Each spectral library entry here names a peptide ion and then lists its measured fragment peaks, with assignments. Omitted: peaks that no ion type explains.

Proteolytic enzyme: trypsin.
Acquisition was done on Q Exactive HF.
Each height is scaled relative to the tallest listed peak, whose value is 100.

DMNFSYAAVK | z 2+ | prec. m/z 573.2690
104.052 <13> immonium M / 120.080 <20> immonium F / 129.102 <31> y1-H2O / 130.086 <15> y1-NH3 / 136.075 <23> immonium Y / 147.112 <28> y1 / 219.079 <100> a2 / 229.064 <7> b2-H2O / 242.150 <5> int. AAV / 246.180 <18> y2
247.073 <24> b2 / 300.191 <6> y3-NH3 / 306.142 <7> int. YAA / 317.217 <20> y3 / 322.139 <12> int. SYA / 361.116 <11> b3 / 388.254 <20> y4 / 393.173 <15> int. SYAA / 551.318 <18> y5 / 638.352 <34> y6
785.418 <21> y7 / 882.437 <13> y8-NH3 / 899.458 <26> y8
Reliability: 99%

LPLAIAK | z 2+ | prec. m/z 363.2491
129.102 <47> y1-H2O / 130.086 <31> y1-NH3 / 147.112 <43> y1 / 157.133 <7> int. LA-CO / 183.149 <82> a2 / 185.128 <12> int. LA / 200.138 <8> y2-H2O / 201.123 <5> y2-NH3 / 211.143 <46> b2 / 218.149 <44> y2
256.165 <5> int. AIA / 282.180 <61> int. PLA / 298.211 <11> int. LAI / 306.707 <100> y6++ / 331.233 <22> y3 / 367.270 <21> a4 / 395.262 <25> b4 / 402.270 <64> y4 / 466.298 <7> int. PLAIA / 515.354 <63> y5
612.406 <53> y6
Reliability: 98%

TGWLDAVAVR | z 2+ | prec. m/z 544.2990
131.081 <4> a2 / 143.117 <2> int. AV-CO / 158.092 <3> y1-NH3 / 159.076 <7> b2 / 159.091 <100> immonium W / 171.112 <2> int. AV / 175.118 <17> y1 / 187.069 <1> int. DA / 201.122 <4> int. LD-CO / 229.117 <3> int. LD
244.107 <11> int. GW / 257.160 <3> y2-NH3 / 274.186 <3> y2 / 286.138 <2> int. DAV / 328.194 <4> y3-NH3 / 345.153 <20> b3 / 345.222 <8> y3 / 357.177 <3> int. DAVA / 444.291 <8> y4 / 456.748 <3> y8-NH3++
458.238 <3> b4 / 515.328 <34> y5 / 630.354 <62> y6 / 743.438 <52> y7 / 929.517 <5> y8 / 986.536 <4> y9
Reliability: 99%

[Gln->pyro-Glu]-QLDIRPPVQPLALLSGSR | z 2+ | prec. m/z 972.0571
112.087 <2> immonium R-NH3 / 157.108 <1> y1-H2O / 158.093 <1> y1-NH3 / 175.118 <6> y1 / 183.149 <1> int. PL-CO / 211.143 <1> int. PL / 270.192 <3> int. IR / 282.182 <2> int. PLA / 294.181 <2> int. PPV / 302.146 <1> y3-NH3
340.150 <2> b3 / 389.179 <2> y4-NH3 / 406.205 <2> y4 / 422.242 <2> int. PPVQ / 581.340 <2> a5 / 609.333 <19> b5 / 632.370 <1> y6 / 667.891 <14> y13++ / 737.434 <2> y14-NH3++ / 745.941 <5> y14++
793.975 <3> y15-NH3++ / 802.484 <100> y15++ / 902.513 <2> b8 / 913.541 <4> y9 / 963.049 <6> prec-H2O++ / 1030.559 <6> b9 / 1041.601 <3> y10 / 1237.724 <3> y12 / 1311.727 <2> b12 / 1317.750 <2> y13-NH3
1334.775 <23> y13 / 1424.824 <2> b13
Reliability: 99%